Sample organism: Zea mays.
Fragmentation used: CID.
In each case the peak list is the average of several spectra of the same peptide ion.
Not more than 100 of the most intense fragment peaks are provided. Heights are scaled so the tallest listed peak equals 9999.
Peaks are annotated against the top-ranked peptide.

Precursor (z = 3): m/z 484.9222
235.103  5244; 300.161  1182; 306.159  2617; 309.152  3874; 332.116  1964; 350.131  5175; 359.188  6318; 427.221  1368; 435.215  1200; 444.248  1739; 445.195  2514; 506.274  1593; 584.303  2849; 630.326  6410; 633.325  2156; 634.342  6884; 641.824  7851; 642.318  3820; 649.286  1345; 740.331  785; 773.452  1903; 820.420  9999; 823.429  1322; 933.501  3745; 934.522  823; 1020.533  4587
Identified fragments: int(FS) 235.103; int(LW) 300.161; int(DFS-H2O) 332.116; int(DFS) 350.131; y(3) 359.188; y(9)^2 584.303; b(6) 633.325; y(5) 634.342; y(10)^2 641.824; y(10)^2 iso1 642.318; y(6) 820.420; y(7) 933.501; y(8) 1020.533
Candidates, best first:
  GIDFSLWFKPDK, probability 99%
Modified residues: none
Formula: C71H101N15O18
Calculated mass: 1451.7449 Da
Bond coverage: 7 of 11
Order taken from the database: G1-I2, F8-K9, P10-K12